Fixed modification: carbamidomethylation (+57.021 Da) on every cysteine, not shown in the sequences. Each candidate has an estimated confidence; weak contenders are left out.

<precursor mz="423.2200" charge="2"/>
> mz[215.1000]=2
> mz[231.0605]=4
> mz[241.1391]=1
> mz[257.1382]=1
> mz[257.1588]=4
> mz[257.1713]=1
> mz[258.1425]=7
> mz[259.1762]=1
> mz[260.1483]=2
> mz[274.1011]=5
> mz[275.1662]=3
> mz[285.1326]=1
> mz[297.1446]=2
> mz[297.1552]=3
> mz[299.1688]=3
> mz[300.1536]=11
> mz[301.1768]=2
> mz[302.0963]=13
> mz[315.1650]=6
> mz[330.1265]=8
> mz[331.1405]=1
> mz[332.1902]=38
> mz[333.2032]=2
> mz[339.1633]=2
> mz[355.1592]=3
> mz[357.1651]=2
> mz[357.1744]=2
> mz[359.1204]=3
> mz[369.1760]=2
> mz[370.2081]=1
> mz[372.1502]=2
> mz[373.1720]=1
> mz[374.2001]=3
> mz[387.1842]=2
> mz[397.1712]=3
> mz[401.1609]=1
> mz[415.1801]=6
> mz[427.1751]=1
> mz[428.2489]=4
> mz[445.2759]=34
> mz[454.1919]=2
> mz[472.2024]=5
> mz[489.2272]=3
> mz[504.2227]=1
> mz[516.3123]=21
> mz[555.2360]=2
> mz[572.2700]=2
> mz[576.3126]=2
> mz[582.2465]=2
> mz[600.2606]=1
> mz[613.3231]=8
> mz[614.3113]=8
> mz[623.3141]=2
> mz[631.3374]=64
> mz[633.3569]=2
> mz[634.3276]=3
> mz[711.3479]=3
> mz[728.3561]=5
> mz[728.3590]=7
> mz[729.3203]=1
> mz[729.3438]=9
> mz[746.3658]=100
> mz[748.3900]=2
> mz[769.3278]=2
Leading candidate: VDDALGQK (almost certain)
Modified residues: none
Calculated mass: 844.4290 Da
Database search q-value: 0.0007
Source protein: Malonyl CoA-acyl carrier protein transacylase (CCNA_01746, A0A0H3C853)
Location: 35-42
Species: Caulobacter vibrioides
Neutral mass: 844.425 Da
Order not shown by the fragments: Q7-K8
Identified fragments: 275.1662: y2; 332.1902: y3; 445.2759: y4; 516.3123: y5; 631.3374: y6; 746.3658: y7; 215.1000: b2; 330.1265: b3; 401.1609: b4; 257.1588: y2-H2O; 258.1425: y2-NH3; 315.1650: y3-NH3; 428.2489: y4-NH3; 613.3231: y6-H2O; 614.3113: y6-NH3; 728.3561: y7-H2O; 729.3438: y7-NH3; 373.1720: a4; 231.0605: int DD; 299.1688: int LGQ; 300.1536: int DAL; 302.0963: int DDA; 357.1744: int DALG; 370.2081: int ALGQ; 415.1801: int DDAL

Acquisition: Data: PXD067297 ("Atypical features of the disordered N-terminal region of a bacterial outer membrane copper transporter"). This one is from Caulobacter vibrioides NA1000. Recorded for this sample: strain: NA1000; medium: PYE. Enzymatic digestion was performed using trypsin. Mass spectrometer used: timsTOF Pro.